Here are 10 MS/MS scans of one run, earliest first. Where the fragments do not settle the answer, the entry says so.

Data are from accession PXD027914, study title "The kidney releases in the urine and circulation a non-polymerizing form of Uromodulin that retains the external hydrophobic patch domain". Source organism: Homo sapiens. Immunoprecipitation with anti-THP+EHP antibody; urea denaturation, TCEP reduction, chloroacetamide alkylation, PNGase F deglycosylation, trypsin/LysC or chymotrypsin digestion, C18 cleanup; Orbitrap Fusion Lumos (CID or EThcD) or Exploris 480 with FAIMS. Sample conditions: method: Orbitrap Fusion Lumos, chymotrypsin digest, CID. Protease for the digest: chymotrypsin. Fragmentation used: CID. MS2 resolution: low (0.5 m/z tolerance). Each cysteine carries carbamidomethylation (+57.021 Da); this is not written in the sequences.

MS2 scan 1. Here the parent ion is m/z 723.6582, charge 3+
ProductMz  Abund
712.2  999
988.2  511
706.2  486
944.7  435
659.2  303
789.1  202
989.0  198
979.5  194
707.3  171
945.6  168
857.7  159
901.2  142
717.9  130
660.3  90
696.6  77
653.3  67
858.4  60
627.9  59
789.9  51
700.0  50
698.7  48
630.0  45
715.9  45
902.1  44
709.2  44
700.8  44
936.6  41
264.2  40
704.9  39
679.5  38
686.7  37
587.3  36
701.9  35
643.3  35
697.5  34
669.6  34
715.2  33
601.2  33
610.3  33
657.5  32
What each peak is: 988.2: y(20)²⁺ | 944.7: y(19)²⁺ | 659.2: y(20)³⁺ | 789.1: y(16)²⁺ | 857.7: y(17)²⁺ | 901.2: y(18)²⁺ | 717.9: prec-H2O³⁺ | 696.6: y(14)²⁺ | 627.9: y(13)²⁺ | 264.2: b(3)-H2O
Best candidate: GHSSSHGQHGSGSGRSSSRGPY 0.90
Chemical formula: C85H129N35O33
Calculated mass: 2167.9492 Da

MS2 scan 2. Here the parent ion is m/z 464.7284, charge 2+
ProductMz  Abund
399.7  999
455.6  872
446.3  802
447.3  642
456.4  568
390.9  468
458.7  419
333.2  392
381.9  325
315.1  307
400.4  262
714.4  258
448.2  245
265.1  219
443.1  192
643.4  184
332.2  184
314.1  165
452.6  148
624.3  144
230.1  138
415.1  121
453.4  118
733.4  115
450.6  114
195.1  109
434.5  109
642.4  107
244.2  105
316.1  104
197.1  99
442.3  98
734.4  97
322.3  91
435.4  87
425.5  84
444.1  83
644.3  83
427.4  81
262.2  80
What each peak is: none made
Best candidate: unassigned

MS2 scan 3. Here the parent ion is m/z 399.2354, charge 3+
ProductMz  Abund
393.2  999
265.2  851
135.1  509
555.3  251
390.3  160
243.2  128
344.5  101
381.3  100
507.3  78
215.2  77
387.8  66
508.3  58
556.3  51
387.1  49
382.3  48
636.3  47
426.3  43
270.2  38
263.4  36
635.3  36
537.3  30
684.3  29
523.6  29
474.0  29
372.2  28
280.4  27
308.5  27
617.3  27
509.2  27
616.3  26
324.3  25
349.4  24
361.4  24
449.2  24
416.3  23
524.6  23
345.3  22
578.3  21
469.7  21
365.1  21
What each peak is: none made
Best candidate: unidentified

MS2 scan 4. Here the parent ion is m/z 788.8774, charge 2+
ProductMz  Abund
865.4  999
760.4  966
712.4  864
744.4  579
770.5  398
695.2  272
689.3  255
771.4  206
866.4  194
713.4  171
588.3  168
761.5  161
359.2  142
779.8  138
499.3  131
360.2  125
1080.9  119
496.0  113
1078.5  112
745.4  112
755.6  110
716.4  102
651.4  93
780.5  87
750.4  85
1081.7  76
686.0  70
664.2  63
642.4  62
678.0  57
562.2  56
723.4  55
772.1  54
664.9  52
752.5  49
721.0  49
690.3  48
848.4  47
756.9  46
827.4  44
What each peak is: 865.4: b(7) | 712.4: y(7) | 866.4: b(7) M+1 | 713.4: y(7) M+1 | 588.3: y(11)-H2O²⁺ | 779.8: prec-H2O²⁺ | 499.3: b(4) | 1078.5: y(10) | 651.4: b(11)²⁺ | 750.4: b(6) | 723.4: b(13)²⁺ | 848.4: b(7)-NH3 | 827.4: y(8)
Best candidate: RVQDNHDPPNQSGL 0.90
Chemical formula: C64H101N23O24
Calculated mass: 1575.7390 Da

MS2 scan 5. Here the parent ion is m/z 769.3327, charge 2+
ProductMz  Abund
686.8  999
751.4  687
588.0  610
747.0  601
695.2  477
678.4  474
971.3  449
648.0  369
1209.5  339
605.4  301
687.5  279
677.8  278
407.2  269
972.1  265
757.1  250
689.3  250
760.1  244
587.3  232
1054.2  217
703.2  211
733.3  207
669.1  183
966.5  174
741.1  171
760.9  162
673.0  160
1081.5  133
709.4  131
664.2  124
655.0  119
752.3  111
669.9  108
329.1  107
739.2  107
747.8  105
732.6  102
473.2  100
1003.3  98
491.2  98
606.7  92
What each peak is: 686.8: b(12)²⁺ | 1209.5: b(11) | 605.4: b(11)²⁺ | 760.1: prec-H2O²⁺ | 966.5: b(9) | 1081.5: b(10) | 709.4: b(7) | 329.1: y(2)
Best candidate: SGLHGQEEQDQYF 0.90
Chemical formula: C66H92N18O25
Calculated mass: 1536.6481 Da

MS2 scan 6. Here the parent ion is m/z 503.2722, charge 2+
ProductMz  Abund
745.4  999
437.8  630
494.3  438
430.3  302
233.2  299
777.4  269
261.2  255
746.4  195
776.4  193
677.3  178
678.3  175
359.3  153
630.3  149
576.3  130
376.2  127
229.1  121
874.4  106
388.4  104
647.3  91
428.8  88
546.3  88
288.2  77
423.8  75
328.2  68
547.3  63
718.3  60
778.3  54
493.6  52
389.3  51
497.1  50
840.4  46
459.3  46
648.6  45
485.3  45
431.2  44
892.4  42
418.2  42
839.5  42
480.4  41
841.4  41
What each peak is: 745.4: y(7) | 437.8: b(8)²⁺ | 494.3: prec-H2O²⁺ | 430.3: y(4) | 233.2: a(2) | 261.2: b(2) | 746.4: y(7) M+1 | 359.3: y(3) | 630.3: y(6) | 576.3: b(5) | 376.2: b(3) | 874.4: b(8) | 647.3: b(6) | 288.2: y(2) | 718.3: b(7) | 840.4: y(8)-H2O | 431.2: y(4) M+1
Best candidate: FLDEAAARL 0.95
Chemical formula: C45H72N12O14
Calculated mass: 1004.5291 Da

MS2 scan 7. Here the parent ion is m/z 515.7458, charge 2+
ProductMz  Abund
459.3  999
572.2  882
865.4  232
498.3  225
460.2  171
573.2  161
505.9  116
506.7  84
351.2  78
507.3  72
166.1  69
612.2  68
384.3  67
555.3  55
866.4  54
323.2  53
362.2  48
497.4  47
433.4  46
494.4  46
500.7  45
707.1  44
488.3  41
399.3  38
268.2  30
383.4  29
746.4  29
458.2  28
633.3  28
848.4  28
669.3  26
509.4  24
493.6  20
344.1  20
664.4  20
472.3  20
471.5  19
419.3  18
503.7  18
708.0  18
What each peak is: 459.3: y(4) | 572.2: b(5) | 865.4: b(8) | 460.2: y(4) M+1 | 573.2: b(5) M+1 | 166.1: y(1) | 555.3: b(5)-NH3 | 866.4: b(8) M+1 | 362.2: y(3) | 458.2: b(4) | 848.4: b(8)-NH3 | 669.3: b(6) | 344.1: y(3)-H2O
Best candidate: DINDNPPVF 0.95
Chemical formula: C46H67N11O16
Calculated mass: 1029.4767 Da

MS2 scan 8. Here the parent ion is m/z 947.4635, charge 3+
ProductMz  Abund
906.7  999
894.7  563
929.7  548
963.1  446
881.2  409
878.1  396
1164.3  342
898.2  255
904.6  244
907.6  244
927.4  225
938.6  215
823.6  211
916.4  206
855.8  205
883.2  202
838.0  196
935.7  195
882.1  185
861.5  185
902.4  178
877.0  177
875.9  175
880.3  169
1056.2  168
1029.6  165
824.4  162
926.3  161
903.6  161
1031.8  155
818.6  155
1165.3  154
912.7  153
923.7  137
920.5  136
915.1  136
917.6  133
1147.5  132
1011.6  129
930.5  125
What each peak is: 906.7: y(18)²⁺ | 963.1: y(19)²⁺ or b(20)²⁺ | 878.1: y(17)²⁺ | 1164.3: y(23)²⁺ | 916.4: y(8) or b(9) | 1056.2: y(21)²⁺ | 1029.6: b(10) | 1031.8: b(21)²⁺ | 1011.6: b(10)-H2O
Best candidate: LVDSVTDSVLGPNGDVTGTPHTSPDGRF 0.60

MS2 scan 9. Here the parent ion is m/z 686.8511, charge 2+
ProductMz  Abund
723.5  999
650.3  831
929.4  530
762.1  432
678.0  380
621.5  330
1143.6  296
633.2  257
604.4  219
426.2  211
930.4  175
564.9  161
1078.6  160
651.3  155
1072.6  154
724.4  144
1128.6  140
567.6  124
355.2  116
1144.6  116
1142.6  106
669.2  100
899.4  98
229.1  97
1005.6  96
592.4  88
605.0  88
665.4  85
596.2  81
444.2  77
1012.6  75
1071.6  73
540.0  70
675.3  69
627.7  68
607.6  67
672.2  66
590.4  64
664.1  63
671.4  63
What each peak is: 678.0: prec-H2O²⁺ | 604.4: b(11)²⁺ or y(11)-H2O²⁺ | 1078.6: b(10) | 899.4: y(8) | 665.4: y(6) | 1012.6: y(9) | 540.0: b(10)²⁺
Best candidate: M[+15.9949]NVLPHLSAVEF 0.75; or NNRLENGMAQLI 0.10

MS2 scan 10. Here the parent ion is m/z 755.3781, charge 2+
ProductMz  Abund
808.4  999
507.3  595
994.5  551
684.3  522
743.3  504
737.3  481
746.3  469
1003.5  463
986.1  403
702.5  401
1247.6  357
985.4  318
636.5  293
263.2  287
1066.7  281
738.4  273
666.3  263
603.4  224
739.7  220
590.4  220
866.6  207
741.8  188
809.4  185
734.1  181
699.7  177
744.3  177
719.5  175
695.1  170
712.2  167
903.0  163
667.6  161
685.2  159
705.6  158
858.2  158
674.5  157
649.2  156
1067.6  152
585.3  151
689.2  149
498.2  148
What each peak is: 808.4: y(7) | 507.3: y(4) | 994.5: y(9) | 684.3: b(7)-H2O | 746.3: prec-H2O²⁺ | 1003.5: b(10) | 702.5: b(7) | 1247.6: b(12) | 263.2: y(2) | 603.4: b(6) | 809.4: y(7) M+1 | 685.2: b(7)-H2O M+1 | 585.3: b(6)-H2O | 498.2: b(5)-H2O
Best candidate: TISDVSVSDVPFPF 0.90
Chemical formula: C70H104N14O23
Calculated mass: 1508.7399 Da